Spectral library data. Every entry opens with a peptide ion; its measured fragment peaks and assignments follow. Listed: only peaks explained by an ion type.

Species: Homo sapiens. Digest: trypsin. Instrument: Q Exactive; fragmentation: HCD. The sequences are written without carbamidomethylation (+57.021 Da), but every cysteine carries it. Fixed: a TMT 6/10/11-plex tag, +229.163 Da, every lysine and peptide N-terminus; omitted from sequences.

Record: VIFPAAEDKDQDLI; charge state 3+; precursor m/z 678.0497
[589.391 100] <b3>
[230.170 58] <cleaved tag>
[442.322 55] <b2>
[329.238 43] <b1>
[757.481 31] <b5>
[894.483 25] <b12(2+)>
[601.351 24] <int KDQ>
[120.081 22] <immonium F>
[301.244 19] <a1>
[716.377 17] <int DKDQ>
[561.396 12] <a3>
[473.293 8] <int DK>
[885.485 7] <b12-H2O(2+)>
[828.513 7] <b6>
[729.486 7] <a5>
[244.093 7] <int DQ>
[359.120 6] <int DQD>
[414.327 6] <a2>
[588.317 6] <int DKD>
[245.186 6] <y2>
[132.102 5] <y1>
[1072.587 3] <b8>
[169.097 3] <int PA>
[686.444 3] <b4>
[240.134 3] <int PAA>
[772.938 3] <b10(2+)>
Estimated confidence: 0.99

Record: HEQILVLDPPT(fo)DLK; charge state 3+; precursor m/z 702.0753
[464.271 100] <y6(2+)>
[312.669 95] <b3(2+)>
[230.170 90] <cleaved tag>
[624.330 89] <b3>
[369.211 88] <b4(2+)>
[376.276 86] <y1>
[489.360 65] <y2>
[737.415 63] <b4>
[927.536 63] <y6>
[830.482 60] <y5>
[850.498 53] <b5>
[415.745 30] <y5(2+)>
[496.272 28] <b2>
[425.753 24] <b5(2+)>
[949.559 23] <b6>
[715.419 23] <y4-H2O>
[604.387 22] <y3>
[367.229 22] <b1>
[1177.680 21] <b8>
[733.431 17] <y4>
[709.420 14] <a4>
[580.341 13] <b8-H2O(2+)>
[439.182 13] <int DPPT(fo)>
[1042.557 9] <y7>
[822.502 9] <a5>
[596.335 8] <a3>
Estimated confidence: 0.90

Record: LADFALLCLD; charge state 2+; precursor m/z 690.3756
[747.424 100] <b5>
[860.507 60] <b6>
[529.318 45] <b3>
[676.386 40] <b4>
[246.127 23] <int LC-CO>
[133.043 13] <immonium C(cam)>
[973.591 11] <b7>
[719.432 9] <a5>
[343.254 8] <b1>
[274.121 8] <int LC>
[230.170 7] <cleaved tag>
[832.512 7] <a6>
[648.390 5] <a4>
[414.292 4] <b2>
[315.259 4] <a1>
[120.081 2] <immonium F>
[407.159 2] <y3>
[134.045 1] <y1>
Estimated confidence: 0.99

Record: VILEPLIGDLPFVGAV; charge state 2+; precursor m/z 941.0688
[684.450 100] <b4>
[894.586 52] <b6>
[217.133 47] <int PF-CO>
[1179.718 45] <b9>
[245.128 43] <int PF>
[555.407 33] <b3>
[442.322 27] <b2>
[329.239 23] <b1>
[496.276 14] <int PLIGD>
[230.170 10] <cleaved tag>
[344.197 9] <int PFV>
[1292.805 9] <b10>
[1007.672 9] <b7>
[656.455 8] <a4>
[781.502 8] <b5>
[211.144 8] <int PL>
[286.140 7] <int IGD>
[866.595 7] <a6>
[401.219 4] <int PFVG>
[301.244 3] <a1>
[876.577 3] <b6-H2O>
[183.149 3] <int PL-CO>
[1064.690 3] <b8>
[589.333 3] <y6>
[472.256 3] <int PFVGA>
[189.123 3] <y2>
[345.213 2] <y4>
[157.097 2] <int VG>
[120.081 2] <immonium F>
[246.144 1] <y3>
[228.133 1] <y3-H2O>
Estimated confidence: 0.99

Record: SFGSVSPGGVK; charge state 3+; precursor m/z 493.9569
[376.275 100] <y1>
[230.170 98] <cleaved tag>
[589.386 98] <y4>
[608.323 86] <b4>
[686.440 46] <y5>
[343.723 34] <y5(2+)>
[521.290 33] <b3>
[532.365 28] <y3>
[590.312 27] <b4-H2O>
[580.330 27] <a4>
[707.393 25] <b5>
[794.424 23] <b6>
[212.103 21] <int PGG>
[679.399 19] <a5>
[317.202 18] <b1>
[120.081 16] <immonium F>
[155.081 14] <int PG>
[475.343 7] <y2>
[464.271 7] <b2>
[776.415 7] <b6-H2O>
[289.206 6] <a1>
[689.381 6] <b5-H2O>
[571.374 6] <y4-H2O>
[766.430 5] <a6>
[157.097 3] <int GV>
Estimated confidence: 0.99